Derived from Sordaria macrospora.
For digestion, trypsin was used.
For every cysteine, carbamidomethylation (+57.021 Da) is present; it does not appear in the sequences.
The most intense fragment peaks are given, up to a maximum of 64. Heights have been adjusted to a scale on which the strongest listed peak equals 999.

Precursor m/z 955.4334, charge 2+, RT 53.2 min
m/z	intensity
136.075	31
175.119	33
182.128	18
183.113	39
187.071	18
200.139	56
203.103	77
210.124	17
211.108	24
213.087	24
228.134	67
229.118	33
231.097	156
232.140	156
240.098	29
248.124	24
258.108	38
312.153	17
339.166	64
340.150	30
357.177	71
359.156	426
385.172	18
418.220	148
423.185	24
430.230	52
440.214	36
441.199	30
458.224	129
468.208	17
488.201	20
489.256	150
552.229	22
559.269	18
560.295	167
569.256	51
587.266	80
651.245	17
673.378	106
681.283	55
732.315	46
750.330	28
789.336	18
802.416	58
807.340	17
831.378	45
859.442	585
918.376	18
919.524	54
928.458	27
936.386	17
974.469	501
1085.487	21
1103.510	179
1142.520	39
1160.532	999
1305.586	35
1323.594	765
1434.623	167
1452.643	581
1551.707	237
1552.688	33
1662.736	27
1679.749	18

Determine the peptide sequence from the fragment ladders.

A neutral mass of 1908.852 Da follows from the precursor at m/z 955.4334 with charge 2+.

Start at 19.018 (water plus a proton) and follow the y series from the C-terminus:
y1 175.119: +156.101 = R
y2 232.140: +57.021 = G
y3 418.220: +186.080 = W
y4 489.256: +71.036 = A
y5 560.295: +71.039 = A
y6 673.378: +113.083 = L/I
y7 802.416: +129.038 = E
y8 859.442: +57.026 = G
y9 974.469: +115.027 = possibly D
y10 1103.510: +129.041 = E
y11 1160.532: +57.022 = G
y12 1323.594: +163.062 = Y
y13 1452.643: +129.049 = E
y14 1551.707: +99.064 = V
Gap between the last y ion and the whole peptide (MH+): 358.15 = a gap, not read here

From the N-terminus, the b series, with one proton (1.007) as its origin:
b2 231.097: +230.090 = a gap that could be E + T, or M + V
b3 359.156: +128.059 = Q
b4 458.224: +99.068 = V
b5 587.266: +129.042 = E
b6 750.330: +163.064 = Y
b8 936.386: +186.056 = a gap that could be A + D, or E + G

Combined: {230.090}QVEYGE{115.027}GELAAWGR. These steps give only the mass of each gap. Read L as L or I.

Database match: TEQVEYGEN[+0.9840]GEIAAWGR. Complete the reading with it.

230.090: TE, 230.090 by calculation
115.027: N[+0.9840], 115.027 by calculation
Total: 1908.849 Da calculated, 1908.852 Da from the precursor.

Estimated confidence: very high
Peaks accounted for: 136.075: Imm-Y, 175.119: y1, 187.071: internal-GE, 200.139: internal-QV-CO, 203.103: a2, 211.108: internal-VE-H2O, 213.087: b2-H2O, 228.134: internal-QV, 229.118: internal-VE, 231.097: b2, 232.140: y2, 240.098: internal-EQ-H2O, 258.108: internal-EQ, 339.166: internal-EQV-H2O, 357.177: internal-EQV, 359.156: b3, 418.220: y3, 430.230: a4, 440.214: b4-H2O, 441.199: b4-NH3, 458.224: b4, 489.256: y4, 559.269: a5, 560.295: y5, 569.256: b5-H2O, 587.266: b5, 673.378: y6, 732.315: b6-H2O, 750.330: b6, 789.336: b7-H2O, 802.416: y7, 831.378: y15-H2O 2+, 859.442: y8, 918.376: b8-H2O, 936.386: b8, 974.469: y9, 1103.510: y10, 1142.520: y11-H2O, 1160.532: y11, 1305.586: y12-H2O, 1323.594: y12, 1434.623: y13-H2O, 1452.643: y13, 1551.707: y14, 1662.736: y15-NH3